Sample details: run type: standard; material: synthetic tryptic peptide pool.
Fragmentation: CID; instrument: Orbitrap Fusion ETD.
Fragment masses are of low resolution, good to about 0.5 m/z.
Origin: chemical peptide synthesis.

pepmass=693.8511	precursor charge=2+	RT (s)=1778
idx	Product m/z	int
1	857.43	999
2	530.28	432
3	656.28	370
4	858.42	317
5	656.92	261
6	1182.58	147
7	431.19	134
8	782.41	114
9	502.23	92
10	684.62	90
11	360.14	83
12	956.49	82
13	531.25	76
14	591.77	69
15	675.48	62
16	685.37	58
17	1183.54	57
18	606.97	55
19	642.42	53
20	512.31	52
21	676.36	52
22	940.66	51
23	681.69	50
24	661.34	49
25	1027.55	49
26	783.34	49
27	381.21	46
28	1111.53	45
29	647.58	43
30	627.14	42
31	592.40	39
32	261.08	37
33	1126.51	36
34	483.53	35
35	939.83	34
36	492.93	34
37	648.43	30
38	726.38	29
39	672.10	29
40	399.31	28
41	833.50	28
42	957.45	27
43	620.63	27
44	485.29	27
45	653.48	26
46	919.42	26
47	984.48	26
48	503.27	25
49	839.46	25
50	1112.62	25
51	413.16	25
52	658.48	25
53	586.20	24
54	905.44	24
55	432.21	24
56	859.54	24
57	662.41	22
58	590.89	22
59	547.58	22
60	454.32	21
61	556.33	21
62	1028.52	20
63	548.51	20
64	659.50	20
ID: MEVAVPVKQEAEG, 99%
Mods: none
Elemental formula: C59H99N15O21S
Precursor error: +1.1 ppm
Explained intensity: 67%
Cleavages seen: 8 of 12
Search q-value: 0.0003
Precursor neutral mass: 1385.688 Da
Cleavage: one end was not made by the enzyme
Order not fixed by the main ion series: M1-E2, P6-V7, K8-E10
Peak assignments: 261.08 is b2, 360.14 is b3, 413.16 is b4-H2O, 431.19 is b4, 432.21 is b4 13C, 502.23 is a5, 512.31 is b5-H2O, 530.28 is b5, 531.25 is b5 13C, 656.28 is b12^2+, 661.34 is y6, 662.41 is y6 13C, 684.62 is precursor-H2O^2+, 726.38 is b7, 839.46 is y8-H2O, 857.43 is y8, 858.42 is y8 13C, 956.49 is y9, 957.45 is y9 13C, 1027.55 is y10, 1028.52 is y10 13C, 1111.53 is b10, 1112.62 is b10 13C, 1126.51 is y11, 1182.58 is b11, 1183.54 is b11 13C